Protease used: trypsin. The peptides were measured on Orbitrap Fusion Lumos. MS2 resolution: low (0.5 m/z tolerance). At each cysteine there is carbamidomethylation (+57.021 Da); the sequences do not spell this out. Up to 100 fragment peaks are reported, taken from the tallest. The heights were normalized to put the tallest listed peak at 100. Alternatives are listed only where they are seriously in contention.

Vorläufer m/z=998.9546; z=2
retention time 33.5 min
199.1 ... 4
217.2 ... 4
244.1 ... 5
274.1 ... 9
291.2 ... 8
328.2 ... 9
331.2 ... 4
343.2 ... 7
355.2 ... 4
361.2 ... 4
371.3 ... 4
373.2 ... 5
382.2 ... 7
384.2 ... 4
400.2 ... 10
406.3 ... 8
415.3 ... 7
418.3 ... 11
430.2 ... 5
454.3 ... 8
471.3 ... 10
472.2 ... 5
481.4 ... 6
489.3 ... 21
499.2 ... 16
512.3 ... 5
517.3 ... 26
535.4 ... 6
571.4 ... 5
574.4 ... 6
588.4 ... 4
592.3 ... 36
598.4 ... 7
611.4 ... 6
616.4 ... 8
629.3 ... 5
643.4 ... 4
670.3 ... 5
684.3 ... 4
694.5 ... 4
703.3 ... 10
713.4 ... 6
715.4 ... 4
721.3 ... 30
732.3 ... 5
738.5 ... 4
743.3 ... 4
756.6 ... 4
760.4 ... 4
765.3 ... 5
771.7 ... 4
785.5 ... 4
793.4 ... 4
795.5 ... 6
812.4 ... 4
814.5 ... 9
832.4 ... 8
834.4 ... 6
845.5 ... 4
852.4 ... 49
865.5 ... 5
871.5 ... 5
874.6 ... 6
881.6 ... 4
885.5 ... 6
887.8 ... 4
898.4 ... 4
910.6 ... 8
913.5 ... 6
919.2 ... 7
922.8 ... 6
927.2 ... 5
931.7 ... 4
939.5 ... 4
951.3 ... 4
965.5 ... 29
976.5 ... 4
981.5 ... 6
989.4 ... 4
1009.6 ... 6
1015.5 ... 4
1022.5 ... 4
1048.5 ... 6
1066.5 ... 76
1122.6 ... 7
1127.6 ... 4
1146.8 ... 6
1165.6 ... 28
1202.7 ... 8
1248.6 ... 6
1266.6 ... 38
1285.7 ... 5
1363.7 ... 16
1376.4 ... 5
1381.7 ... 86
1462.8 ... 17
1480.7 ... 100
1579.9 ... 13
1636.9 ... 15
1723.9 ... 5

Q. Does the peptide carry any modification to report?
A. The answer is no.

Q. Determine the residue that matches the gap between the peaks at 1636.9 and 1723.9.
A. It works out to 87.0, which fits serine (S) (residue mass 87.0).

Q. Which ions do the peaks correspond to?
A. 217.2: y2-NH3, 274.1: b3, 291.2: y3, 343.2: b4-H2O, 361.2: b4, 400.2: b5-H2O, 406.3: y4, 418.3: b5, 489.3: a6, 499.2: b6-H2O, 517.3: b6, 535.4: y5, 588.4: a7, 592.3: y6, 598.4: b7-H2O, 616.4: b7, 703.3: a8 or y7-H2O, 713.4: b8-H2O, 721.3: y7, 814.5: b9-H2O, 832.4: b9, 834.4: y8-H2O, 852.4: y8, 913.5: b10-H2O, 965.5: y9, 1048.5: y10-H2O, 1066.5: y10, 1127.6: b12-H2O, 1165.6: y11, 1266.6: y12, 1363.7: y13-H2O, 1381.7: y13, 1462.8: b15, 1480.7: y14, 1579.9: y15, 1636.9: y16, 1723.9: y17

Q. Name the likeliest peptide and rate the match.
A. SGESGVVDTVTLMEGEDGSK
Posterior probability: 99%

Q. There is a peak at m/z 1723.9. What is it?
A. The signal at m/z 1723.9 corresponds to y17, namely the last 17 residues (SGVVDTVTLMEGEDGSK), charge 1+.